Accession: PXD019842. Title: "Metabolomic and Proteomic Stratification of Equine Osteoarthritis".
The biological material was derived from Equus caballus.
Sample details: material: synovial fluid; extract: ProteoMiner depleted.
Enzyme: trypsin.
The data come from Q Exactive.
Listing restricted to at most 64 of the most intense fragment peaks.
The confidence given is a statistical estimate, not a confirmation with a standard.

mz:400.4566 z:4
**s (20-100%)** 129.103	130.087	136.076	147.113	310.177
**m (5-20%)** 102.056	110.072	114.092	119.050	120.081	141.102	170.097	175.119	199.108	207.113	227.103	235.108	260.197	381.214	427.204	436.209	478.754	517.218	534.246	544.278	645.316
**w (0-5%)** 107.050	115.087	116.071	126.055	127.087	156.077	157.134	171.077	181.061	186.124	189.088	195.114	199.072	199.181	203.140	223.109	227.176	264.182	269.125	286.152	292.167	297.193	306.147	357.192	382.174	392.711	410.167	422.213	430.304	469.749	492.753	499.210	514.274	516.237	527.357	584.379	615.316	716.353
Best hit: ERAC[Carbamidomethyl]KPEIAYAYK, probability 99%
Modified residues: carbamidomethylation on C4
Chemical formula: C71H111N19O21S
Theoretical neutral mass: 1597.7923 Da
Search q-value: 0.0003
Protein: Complement C5 (C5, A0A9L0RMF3)
Location: 1550-1562
Observed mass: 1597.797 Da
Stretches of unproven order: E1-R2, P6-E7
What each peak is:
* 102.056 = a1
* 129.103 = y1-H2O
* 130.087 = y1-NH3
* 136.076 = imm. Y
* 147.113 = y1
* 199.108 = int. PE-CO
* 207.113 = int. AY-CO
* 227.103 = int. PE
* 235.108 = int. AY
* 269.125 = b2-NH3
* 286.152 = b2
* 292.167 = y2-H2O
* 306.147 = int. AYA
* 310.177 = y2
* 357.192 = b3
* 381.214 = y3
* 427.204 = b7-H2O^2+
* 436.209 = b7^2+
* 492.753 = b8^2+
* 499.210 = b4-H2O
* 517.218 = b4
* 544.278 = y4
* 615.316 = y5
* 645.316 = b5